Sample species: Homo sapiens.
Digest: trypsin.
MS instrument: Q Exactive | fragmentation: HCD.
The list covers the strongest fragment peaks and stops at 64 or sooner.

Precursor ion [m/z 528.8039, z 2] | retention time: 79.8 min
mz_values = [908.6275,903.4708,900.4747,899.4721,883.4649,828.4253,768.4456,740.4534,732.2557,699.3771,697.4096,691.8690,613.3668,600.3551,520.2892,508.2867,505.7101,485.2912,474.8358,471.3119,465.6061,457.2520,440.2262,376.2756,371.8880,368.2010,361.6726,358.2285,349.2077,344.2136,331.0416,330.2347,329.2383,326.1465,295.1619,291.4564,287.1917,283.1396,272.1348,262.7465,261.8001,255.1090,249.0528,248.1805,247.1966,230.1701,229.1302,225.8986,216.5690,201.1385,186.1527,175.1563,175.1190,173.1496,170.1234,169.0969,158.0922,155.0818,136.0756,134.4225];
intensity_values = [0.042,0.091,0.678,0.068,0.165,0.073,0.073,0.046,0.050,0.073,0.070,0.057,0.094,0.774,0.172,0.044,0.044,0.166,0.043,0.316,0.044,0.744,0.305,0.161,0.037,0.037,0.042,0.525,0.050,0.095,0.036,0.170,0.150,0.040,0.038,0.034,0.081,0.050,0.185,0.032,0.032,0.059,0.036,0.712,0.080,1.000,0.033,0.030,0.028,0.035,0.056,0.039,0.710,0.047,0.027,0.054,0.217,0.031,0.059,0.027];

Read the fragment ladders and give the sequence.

The neutral mass of the precursor (m/z 528.8039, 2+) is 1055.593 Da.

From a start of water plus a proton (19.018), the y ions read from the C-terminal end:
y1 175.1190: +156.1012 = R
y ion 457.2520: +282.1330 = a gap of unknown composition
y ion 699.3771: +242.1251 = maybe E + L/I; order not shown
Delta (MH+ - last y): 357.22 = Q with the terminal +229.16

b series, reading in from the N-terminus, initial value a proton (1.007):
b1 358.2285: +357.2212 = Q with the terminal +229.16
b2 471.3119: +113.0834 = L/I
b3 600.3551: +129.0432 = E
b4 697.4096: +97.0545 = P
b5 768.4456: +71.0360 = A
Interval from the last b ion to the full peptide (MH+ less H2O): 270.14 = maybe N + R; order not shown

Between the cleavages of b 768.4456 and y 175.1190, by the precursor mass: 114.04 = N

The matching peptide is [+229.1629]-QIEPANR; 1055.593 Da is its calculated mass. The ladders do not distinguish L from I.

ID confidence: 0.95
Marked peaks: 175.1190 (y1 +R), 457.2520 (y4 +PAN), 229.1302 (y4^2), 699.3771 (y6 +IE), 358.2285 (b1 +[+229.1629]-Q), 471.3119 (b2 +I), 600.3551 (b3 +E), 697.4096 (b4 +P), 768.4456 (b5 +A), 158.0922 (y1-17), 272.1348 (y2-17), 440.2262 (y4-17), 330.2347 (a1), 740.4534 (a5), 520.2892 (parent-17^2), 169.0969 (internal PA), 283.1396 (internal PAN), 230.1701 (cleaved tag)